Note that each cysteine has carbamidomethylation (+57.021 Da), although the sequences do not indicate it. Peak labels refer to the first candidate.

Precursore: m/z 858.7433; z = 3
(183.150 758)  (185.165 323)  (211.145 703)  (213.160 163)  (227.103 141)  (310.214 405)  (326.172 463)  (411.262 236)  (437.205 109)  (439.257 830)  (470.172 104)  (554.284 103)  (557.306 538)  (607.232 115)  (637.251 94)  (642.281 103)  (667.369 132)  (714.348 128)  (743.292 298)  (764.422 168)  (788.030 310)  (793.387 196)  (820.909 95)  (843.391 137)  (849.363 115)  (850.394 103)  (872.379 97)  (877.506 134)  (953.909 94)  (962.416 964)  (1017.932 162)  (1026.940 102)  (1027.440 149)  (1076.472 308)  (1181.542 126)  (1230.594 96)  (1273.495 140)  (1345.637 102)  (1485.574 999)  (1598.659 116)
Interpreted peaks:
183.15 internal PI-CO
185.17 a2+
211.15 internal PI
213.16 b2+
227.10 internal EP
310.21 b3+
326.17 internal VEP
439.26 internal PIVE
470.17 y3+
607.23 y4+
637.25 y10++
743.29 y12++
788.03 y20+++
849.36 y6+
877.51 b8+
953.91 y16-NH3++
962.42 y16++
1017.93 y17-H2O++
1026.94 y17++
1027.44 y17++ 13C
1076.47 y18++
1181.54 y20++
1273.50 y10+
1485.57 y12+
1598.66 y13+
Peptide call: LVPIVEPEVIPDGDHDLEHCQY
Confidence in the match: 0.99
Could also be: none
Modified residues: only the fixed ones
Elemental formula: C114H172N28O38S
Precursor mass error: -1.1 ppm
Bonds covered: 12 of 21
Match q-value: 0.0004

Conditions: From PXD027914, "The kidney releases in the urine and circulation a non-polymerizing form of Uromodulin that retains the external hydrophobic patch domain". Sample organism: Homo sapiens. Experimental condition: method: Orbitrap Fusion Lumos, chymotrypsin digest, EThcD. Enzyme used for proteolysis: chymotrypsin. The method of fragmentation was HCD.